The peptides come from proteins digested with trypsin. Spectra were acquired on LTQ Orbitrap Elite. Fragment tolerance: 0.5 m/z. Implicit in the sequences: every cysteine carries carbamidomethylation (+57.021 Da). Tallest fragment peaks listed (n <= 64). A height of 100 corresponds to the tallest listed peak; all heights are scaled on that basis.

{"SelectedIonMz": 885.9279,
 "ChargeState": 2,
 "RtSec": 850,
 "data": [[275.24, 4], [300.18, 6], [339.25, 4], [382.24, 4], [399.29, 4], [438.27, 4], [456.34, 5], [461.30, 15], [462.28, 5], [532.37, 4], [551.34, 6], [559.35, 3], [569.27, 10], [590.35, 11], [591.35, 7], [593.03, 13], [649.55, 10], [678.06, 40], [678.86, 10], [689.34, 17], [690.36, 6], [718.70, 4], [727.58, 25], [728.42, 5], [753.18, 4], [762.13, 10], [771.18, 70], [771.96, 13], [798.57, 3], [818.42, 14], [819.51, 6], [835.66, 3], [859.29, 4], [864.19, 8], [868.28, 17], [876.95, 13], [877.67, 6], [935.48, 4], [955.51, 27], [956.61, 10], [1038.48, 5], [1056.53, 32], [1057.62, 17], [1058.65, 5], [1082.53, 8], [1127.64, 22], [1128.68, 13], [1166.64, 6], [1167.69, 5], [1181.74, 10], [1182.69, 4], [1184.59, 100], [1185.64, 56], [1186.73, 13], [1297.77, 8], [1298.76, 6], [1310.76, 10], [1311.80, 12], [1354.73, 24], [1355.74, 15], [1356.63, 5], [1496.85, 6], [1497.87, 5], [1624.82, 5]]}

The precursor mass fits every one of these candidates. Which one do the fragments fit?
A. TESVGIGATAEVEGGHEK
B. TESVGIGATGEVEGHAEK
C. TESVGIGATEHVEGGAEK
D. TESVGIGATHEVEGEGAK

D. Matches among the b and y ions: 13 for A, 13 for B, 20 for C and 23 for D.

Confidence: 0.99
Assignments: 275.24 = y3 | 300.18 = b3-H2O | 399.29 = b4-H2O | 456.34 = b5-H2O | 461.30 = y5 | 462.28 = y5 M+1 | 559.35 = a6 | 569.27 = b6-H2O | 590.35 = y6 | 593.03 = y12(2+) | 649.55 = y13(2+) | 678.06 = y14(2+) | 689.34 = y7 | 690.36 = y7 M+1 | 727.58 = y15(2+) | 762.13 = y16-H2O(2+) | 771.18 = y16(2+) | 798.57 = b9-H2O | 818.42 = y8 | 819.51 = y8 M+1 | 835.66 = y17(2+) | 876.95 = precursor-H2O(2+) | 935.48 = b10-H2O | 955.51 = y9 | 956.61 = y9 M+1 | 1038.48 = y10-H2O | 1056.53 = y10 | 1057.62 = y10 M+1 | 1082.53 = b11 | 1127.64 = y11 | 1128.68 = y11 M+1 | 1166.64 = y12-H2O | 1167.69 = y12-H2O M+1 | 1181.74 = b12 | 1182.69 = b12 M+1 | 1184.59 = y12 | 1185.64 = y12 M+1 | 1297.77 = y13 | 1298.76 = y13 M+1 | 1310.76 = b13 | 1354.73 = y14 | 1355.74 = y14 M+1 | 1496.85 = b15 | 1497.87 = b15 M+1 | 1624.82 = b17